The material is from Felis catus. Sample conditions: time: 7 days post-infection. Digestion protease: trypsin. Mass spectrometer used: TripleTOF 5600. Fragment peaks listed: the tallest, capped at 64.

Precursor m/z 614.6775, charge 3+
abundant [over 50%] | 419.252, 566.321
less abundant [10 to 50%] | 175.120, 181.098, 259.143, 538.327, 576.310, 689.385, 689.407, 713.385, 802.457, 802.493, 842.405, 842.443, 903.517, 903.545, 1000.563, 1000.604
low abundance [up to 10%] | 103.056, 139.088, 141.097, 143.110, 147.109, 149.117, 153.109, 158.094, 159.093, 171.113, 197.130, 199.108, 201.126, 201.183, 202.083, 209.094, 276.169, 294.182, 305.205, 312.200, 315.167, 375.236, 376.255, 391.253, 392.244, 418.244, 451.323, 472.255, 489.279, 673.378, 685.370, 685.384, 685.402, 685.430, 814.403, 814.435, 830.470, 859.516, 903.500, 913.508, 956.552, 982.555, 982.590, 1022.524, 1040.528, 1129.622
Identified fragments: y1 175.120, y2 276.169, y3 375.236, y4 489.279, y5 576.310, y6 689.385, y7 802.493, y8 903.517, y9 1000.563, y10 1129.622, b1 419.252, b2 566.321, b3 713.385, b4 842.443, b6 1040.528, y1-NH3 158.094, y2-NH3 259.143, y4-NH3 472.255, y9-H2O 982.555, b6-H2O 1022.524, a2 538.327, a3 685.402, a4 814.435, PT-CO internal 171.113, PT-H2O internal 181.098, PT internal 199.108, SN internal 202.083, LSN internal 315.167
Possible peptides:
  (itraq8)-NFFEPTLLSNVTR 99%
Modified residues: an iTRAQ 8-plex tag on the N-terminus
Molecular formula: C77[13C]7H132N21[15N]O24
Calculated mass: 1840.9990 Da
Precursor error: +6.3 ppm
Matched intensity: 69%
Cleavages seen: 12 of 12
Taxon: Felis catus